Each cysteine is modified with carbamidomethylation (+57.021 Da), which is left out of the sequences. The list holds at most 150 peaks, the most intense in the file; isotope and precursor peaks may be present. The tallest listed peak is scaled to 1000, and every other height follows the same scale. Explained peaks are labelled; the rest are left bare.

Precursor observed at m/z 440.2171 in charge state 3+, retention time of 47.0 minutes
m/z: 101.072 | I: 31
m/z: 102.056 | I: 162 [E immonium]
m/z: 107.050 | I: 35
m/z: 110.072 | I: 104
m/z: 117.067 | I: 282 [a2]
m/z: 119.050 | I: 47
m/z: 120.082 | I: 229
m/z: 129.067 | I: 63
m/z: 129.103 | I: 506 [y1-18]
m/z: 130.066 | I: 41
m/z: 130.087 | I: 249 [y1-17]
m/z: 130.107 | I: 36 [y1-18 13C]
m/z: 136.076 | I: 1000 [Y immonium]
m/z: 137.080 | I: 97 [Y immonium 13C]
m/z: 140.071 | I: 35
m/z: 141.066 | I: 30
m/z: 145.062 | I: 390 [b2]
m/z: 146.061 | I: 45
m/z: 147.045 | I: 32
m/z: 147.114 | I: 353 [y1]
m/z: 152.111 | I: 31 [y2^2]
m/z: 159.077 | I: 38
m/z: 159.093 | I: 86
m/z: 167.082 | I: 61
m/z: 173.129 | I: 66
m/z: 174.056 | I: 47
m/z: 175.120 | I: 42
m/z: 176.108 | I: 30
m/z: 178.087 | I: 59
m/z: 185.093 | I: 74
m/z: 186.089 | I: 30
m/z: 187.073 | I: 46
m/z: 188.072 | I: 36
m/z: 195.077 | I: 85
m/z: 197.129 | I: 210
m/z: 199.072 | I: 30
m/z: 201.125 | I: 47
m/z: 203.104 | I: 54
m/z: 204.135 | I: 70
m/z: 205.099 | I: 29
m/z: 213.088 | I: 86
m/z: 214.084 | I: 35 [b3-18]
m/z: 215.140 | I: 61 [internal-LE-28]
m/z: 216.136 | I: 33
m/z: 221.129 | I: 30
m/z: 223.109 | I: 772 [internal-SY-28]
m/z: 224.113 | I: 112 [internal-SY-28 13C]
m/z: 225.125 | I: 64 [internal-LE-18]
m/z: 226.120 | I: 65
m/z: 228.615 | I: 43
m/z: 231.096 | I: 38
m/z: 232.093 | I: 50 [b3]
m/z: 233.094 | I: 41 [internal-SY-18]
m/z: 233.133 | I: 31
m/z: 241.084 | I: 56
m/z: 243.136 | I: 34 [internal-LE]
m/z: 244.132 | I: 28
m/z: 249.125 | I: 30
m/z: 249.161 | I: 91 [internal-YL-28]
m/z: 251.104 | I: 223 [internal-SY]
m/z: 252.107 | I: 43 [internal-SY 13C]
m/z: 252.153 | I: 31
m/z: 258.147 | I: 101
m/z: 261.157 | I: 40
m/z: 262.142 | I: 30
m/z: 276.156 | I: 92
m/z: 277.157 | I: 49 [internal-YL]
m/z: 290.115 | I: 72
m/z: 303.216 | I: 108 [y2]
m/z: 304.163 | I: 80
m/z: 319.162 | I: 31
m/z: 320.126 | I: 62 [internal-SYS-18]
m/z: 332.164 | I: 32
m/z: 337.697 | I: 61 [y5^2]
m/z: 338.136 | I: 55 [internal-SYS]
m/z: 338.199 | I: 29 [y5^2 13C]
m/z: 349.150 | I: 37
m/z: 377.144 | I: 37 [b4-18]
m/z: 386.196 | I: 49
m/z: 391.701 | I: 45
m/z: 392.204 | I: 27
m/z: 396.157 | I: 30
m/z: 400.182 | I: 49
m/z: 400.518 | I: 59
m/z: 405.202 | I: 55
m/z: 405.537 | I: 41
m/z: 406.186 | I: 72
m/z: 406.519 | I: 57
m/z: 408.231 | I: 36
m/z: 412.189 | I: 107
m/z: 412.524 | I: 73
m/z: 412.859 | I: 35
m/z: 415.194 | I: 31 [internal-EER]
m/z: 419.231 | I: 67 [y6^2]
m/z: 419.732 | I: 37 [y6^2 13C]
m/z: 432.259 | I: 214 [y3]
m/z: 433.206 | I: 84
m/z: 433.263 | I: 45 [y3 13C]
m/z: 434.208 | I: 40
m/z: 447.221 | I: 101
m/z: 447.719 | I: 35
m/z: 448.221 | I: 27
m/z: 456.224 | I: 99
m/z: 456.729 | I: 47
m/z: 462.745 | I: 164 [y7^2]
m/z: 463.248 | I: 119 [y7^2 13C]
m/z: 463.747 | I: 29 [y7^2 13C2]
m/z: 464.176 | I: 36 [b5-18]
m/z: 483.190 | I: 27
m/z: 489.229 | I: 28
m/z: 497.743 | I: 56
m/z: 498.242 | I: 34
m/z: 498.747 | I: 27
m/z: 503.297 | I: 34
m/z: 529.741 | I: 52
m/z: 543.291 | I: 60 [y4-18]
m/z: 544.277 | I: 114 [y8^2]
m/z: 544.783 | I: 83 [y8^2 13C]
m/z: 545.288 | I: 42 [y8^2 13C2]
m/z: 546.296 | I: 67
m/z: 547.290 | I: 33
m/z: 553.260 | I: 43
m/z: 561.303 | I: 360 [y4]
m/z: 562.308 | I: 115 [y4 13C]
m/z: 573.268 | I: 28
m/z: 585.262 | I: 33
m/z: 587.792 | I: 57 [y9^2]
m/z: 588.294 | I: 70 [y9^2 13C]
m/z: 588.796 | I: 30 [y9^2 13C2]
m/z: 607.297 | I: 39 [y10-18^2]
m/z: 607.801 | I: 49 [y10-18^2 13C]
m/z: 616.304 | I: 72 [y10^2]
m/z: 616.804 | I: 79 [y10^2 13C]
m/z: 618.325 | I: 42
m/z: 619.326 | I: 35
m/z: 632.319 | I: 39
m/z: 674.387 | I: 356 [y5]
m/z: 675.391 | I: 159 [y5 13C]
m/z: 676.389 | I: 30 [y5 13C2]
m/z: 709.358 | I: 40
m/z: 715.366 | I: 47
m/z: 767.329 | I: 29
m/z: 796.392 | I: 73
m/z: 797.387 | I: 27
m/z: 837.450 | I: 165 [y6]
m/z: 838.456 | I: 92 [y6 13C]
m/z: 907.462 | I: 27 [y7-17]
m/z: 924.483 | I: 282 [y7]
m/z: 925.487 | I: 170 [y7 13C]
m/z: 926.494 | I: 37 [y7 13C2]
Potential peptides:
1. SGSYSYLEERK, confident
Mods: none; Elemental formula: C57H87N15O21; Bond coverage: 10 of 10

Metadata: Derived from Homo sapiens. Recorded for this sample: method: Q Exactive, LC-MS/MS. Peptides were generated by digestion with trypsin. For these spectra the fragmentation method was HCD.